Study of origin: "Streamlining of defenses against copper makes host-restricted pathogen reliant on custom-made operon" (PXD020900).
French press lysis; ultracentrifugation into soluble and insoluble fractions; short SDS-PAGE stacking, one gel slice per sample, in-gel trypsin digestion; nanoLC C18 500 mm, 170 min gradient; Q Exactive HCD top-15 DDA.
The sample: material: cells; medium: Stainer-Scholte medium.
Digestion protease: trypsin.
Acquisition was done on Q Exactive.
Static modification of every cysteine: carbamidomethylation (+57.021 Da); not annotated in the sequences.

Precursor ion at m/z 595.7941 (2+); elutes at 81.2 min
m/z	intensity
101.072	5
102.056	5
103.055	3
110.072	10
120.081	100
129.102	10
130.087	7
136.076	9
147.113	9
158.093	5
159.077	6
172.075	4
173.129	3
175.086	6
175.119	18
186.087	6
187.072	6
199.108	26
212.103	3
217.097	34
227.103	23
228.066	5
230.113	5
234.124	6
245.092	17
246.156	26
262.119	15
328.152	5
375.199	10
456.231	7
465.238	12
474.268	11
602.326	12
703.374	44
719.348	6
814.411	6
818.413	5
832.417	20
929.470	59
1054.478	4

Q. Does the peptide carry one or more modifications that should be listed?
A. No modifications to list.

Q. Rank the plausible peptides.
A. FNPETQVEAR (confidence 0.99)

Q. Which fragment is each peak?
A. 120.08 F immonium; 929.47 y8; 703.37 y6; 246.16 y2; 199.11 int(PE-CO); 227.10 int(PE); 832.42 y7; 175.12 y1; 245.09 b2-NH3; 262.12 b2; 465.24 y8++; 602.33 y5; 474.27 y4; 375.20 y3; 456.23 y8-H2O++; 234.12 a2; 814.41 y7-H2O; 102.06 E immonium; 328.15 int(PET); 101.07 Q immonium; 158.09 y1-NH3; 230.11 int(TQ); 212.10 int(NP)

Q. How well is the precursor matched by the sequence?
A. Compared with the calculated m/z (595.7937), the error amounts to +0.8 ppm.